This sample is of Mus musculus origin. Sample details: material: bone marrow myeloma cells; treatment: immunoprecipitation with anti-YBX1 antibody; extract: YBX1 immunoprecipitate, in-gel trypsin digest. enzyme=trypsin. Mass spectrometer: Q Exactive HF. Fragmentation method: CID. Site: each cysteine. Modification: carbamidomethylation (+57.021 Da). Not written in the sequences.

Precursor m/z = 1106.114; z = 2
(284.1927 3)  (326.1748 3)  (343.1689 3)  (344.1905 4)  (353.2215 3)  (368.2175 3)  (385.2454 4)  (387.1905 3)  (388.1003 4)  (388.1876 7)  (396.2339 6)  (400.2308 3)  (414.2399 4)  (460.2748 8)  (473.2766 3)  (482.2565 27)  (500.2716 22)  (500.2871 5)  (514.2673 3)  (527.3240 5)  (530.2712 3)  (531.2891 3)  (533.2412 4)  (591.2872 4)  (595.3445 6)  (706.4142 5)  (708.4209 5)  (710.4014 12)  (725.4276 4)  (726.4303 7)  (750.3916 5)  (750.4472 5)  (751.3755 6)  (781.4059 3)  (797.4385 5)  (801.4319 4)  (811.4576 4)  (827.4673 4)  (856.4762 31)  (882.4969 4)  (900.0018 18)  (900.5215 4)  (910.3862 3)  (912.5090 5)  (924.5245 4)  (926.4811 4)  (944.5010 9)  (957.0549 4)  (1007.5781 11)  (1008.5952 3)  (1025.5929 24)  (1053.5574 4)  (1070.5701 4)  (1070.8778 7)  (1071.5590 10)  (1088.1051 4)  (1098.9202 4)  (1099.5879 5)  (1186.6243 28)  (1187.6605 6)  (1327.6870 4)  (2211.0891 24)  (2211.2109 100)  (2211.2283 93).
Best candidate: EGILSPLTTLPSEALQTEAIK [0.90]
Modified residues: none
Calculated monoisotopic mass: 2210.2046 Da
Explained intensity: 47%
Source protein: Pleckstrin homology domain-containing family H member 2 (Plekhh2, Q8C115)
Position in protein: 957-977
Observed mass: 2210.213 Da
Order not fixed by the main ion series: E1-L4, P6-L7, P11-T17, E18-K21
Marked peaks: 460.2748 = y4 | 482.2565 = b5-H2O | 500.2716 = b5 | 710.4014 = b7 | 811.4576 = b8 | 856.4762 = y16²⁺ | 900.0018 = y17²⁺ | 912.5090 = b9 | 1007.5781 = b10-H2O | 1025.5929 = b10 | 1071.5590 = y10-H2O | 1186.6243 = y11 | 2211.2109 = p